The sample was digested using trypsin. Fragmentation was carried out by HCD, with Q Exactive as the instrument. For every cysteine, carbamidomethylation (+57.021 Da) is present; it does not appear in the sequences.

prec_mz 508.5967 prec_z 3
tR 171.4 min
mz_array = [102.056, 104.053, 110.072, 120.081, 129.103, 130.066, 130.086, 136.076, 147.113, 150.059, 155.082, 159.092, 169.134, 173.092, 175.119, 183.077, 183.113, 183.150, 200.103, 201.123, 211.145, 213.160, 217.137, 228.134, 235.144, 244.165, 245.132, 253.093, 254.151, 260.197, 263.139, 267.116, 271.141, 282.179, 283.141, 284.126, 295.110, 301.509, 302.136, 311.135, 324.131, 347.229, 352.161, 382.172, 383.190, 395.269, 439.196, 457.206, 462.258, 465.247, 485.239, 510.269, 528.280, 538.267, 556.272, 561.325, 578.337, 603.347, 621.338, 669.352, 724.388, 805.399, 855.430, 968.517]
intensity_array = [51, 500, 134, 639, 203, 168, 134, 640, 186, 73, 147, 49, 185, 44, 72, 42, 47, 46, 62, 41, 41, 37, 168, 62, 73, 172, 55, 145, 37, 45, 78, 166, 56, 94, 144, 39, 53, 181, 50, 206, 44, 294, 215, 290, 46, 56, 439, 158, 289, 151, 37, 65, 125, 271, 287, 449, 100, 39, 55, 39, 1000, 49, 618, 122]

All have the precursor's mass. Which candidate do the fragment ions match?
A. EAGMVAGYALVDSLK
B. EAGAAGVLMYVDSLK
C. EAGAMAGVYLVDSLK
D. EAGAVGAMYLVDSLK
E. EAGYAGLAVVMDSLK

Option B. The b and y ions that match come to 5 for A, 11 for B, 5 for C, 8 for D and 4 for E.

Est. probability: 99%
Peak annotations: 102.056 (a1), 104.053 (Imm-M), 129.103 (y1-18), 130.086 (y1-17), 136.076 (Imm-Y), 147.113 (y1), 173.092 (a2), 183.077 (b2-18), 183.113 (SL-18 internal), 200.103 (AGA internal), 201.123 (SL internal), 213.160 (VL internal), 217.137 (LM-28 internal), 228.134 (AGV internal), 235.144 (YV-28 internal), 245.132 (LM internal), 260.197 (y2), 263.139 (YV internal), 267.116 (MY-28 internal), 271.141 (AGAA internal), 284.126 (VDS-18 internal), 295.110 (MY internal), 302.136 (VDS internal), 311.135 (b4-18), 347.229 (y3), 382.172 (b5-18), 439.196 (b6-18), 457.206 (b6), 462.258 (y4), 528.280 (a7), 538.267 (b7-18), 556.272 (b7), 561.325 (y5), 669.352 (b8), 724.388 (y6), 855.430 (y7), 968.517 (y8)